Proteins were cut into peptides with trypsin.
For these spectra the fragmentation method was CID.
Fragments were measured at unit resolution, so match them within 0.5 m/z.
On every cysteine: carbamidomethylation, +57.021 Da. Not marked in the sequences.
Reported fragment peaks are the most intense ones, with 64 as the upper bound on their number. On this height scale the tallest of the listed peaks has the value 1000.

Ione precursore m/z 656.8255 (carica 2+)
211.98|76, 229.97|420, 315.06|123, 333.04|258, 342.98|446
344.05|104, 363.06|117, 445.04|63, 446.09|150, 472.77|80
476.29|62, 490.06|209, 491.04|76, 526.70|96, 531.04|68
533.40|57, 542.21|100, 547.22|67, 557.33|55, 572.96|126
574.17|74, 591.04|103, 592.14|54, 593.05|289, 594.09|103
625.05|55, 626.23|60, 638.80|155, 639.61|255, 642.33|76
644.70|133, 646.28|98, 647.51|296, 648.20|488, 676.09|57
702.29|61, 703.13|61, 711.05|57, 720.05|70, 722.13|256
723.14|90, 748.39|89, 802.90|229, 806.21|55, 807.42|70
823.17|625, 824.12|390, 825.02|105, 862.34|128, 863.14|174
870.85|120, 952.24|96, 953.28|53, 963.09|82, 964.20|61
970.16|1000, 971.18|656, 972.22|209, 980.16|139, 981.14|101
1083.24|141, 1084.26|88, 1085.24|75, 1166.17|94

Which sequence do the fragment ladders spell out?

The neutral mass is 1311.636 Da for the 2+ precursor at m/z 656.8255.

The y series goes from the C-terminus, and its starting value is water plus a proton (19.018):
y 333.04: +314.02 = a gap that could be K/Q + W
y 446.09: +113.05 = L/I
y 593.05: +146.96 = F
y 722.13: +129.08 = E
y 823.17: +101.04 = T
y 970.16: +146.99 = F
y 1083.24: +113.08 = L/I
Subtracting the last y ion from MH+: 229.40 = a gap that could be D + N, or K/Q + T

b ladder from the N-terminus, baseline proton = 1.007:
b2 229.97: +228.96 = a gap that could be D + N, or K/Q + T
b3 342.98: +113.01 = L/I
b4 490.06: +147.08 = F
b5 591.04: +100.98 = T
b6 720.05: +129.01 = E
b8 980.16: +260.11 = a gap that could be E + M, or F + L/I, or L/I + M(+15.99), or P + Y
b 1166.17: +186.01 = a gap that could be W, or A + D, or E + G, or S + V
MH+ minus water minus the last b ion: 128.46 = K/Q

So far the sequence reads [228.96]LFTEFL[186.01](K/Q), with masses in place of the unread parts. Any L could be I.

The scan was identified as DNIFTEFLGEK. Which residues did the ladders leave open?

228.96 = DN (calculated 229.070)
186.01 = GE (calculated 186.064)
Peptide mass: 1311.635 Da (calculated).

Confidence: near certain
Fragment annotation: y8 970.16, y8 iso1 971.18, y7 823.17, b3 342.98, b2 229.97, y7 iso1 824.12, p-H2O++ 647.51, y5 593.05, y3 333.04, y6 722.13, b4 490.06, y4 446.09, y9 1083.24, b8 980.16, b5-H2O 572.96, a3 or y3-H2O 315.06, y5 iso1 594.09, b5 591.04, b8 iso1 981.14, y9++ 542.21, y8-H2O or a8 952.24, b10 1166.17, y6 iso1 723.14, y9 iso1 1084.26, b8-NH3 963.09, b4 iso1 491.04, b2-H2O 211.98, b6 720.05, b6-NH3 703.13, b8-NH3 iso1 964.20, b6-H2O 702.29, y7-NH3 806.21